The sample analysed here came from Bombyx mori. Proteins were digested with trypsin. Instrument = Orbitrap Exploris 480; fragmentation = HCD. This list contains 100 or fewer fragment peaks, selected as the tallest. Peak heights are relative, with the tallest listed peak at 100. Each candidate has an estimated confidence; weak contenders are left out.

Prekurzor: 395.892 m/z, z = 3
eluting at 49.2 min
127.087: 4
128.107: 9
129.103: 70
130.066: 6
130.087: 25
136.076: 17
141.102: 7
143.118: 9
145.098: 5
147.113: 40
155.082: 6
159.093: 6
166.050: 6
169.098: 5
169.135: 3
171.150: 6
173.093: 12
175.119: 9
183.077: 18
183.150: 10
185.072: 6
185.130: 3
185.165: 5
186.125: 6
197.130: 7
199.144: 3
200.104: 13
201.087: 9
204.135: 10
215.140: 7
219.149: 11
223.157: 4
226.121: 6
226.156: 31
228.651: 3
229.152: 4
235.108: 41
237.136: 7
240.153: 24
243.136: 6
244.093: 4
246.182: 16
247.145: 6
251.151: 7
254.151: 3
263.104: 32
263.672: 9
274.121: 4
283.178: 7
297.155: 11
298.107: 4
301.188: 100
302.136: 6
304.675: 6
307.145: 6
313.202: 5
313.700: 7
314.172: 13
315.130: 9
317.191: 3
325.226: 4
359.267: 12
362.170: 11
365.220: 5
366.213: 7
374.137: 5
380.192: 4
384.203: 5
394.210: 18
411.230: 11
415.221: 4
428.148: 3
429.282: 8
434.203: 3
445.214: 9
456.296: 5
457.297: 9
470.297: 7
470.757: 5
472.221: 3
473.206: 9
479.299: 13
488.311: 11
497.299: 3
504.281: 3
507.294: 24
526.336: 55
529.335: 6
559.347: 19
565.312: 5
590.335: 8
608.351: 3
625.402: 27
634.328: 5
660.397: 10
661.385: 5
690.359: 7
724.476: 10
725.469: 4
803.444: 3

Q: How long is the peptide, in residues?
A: Its length is 11 residues.

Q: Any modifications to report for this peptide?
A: The answer is no.

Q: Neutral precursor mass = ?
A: With 1.00728 as the proton mass, (m/z − 1.00728) × 3 = 1184.654 Da.

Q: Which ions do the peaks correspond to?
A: 147.113: y1 | 204.135: y2 | 301.188: y3 | 429.282: y4 | 526.336: y5 | 263.672: y5++ | 625.402: y6 | 313.202: y6++ | 724.476: y7 | 200.104: b2 | 315.130: b3 | 129.103: y1-H2O | 130.087: y1-NH3 | 186.125: y2-H2O | 283.178: y3-H2O | 183.077: b2-NH3 | 298.107: b3-NH3 | 325.226: VPK internal | 362.170: DFV internal

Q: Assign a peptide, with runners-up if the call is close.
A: AQDFVVPKPGK
Est. probability: 0.99
Runners-up: none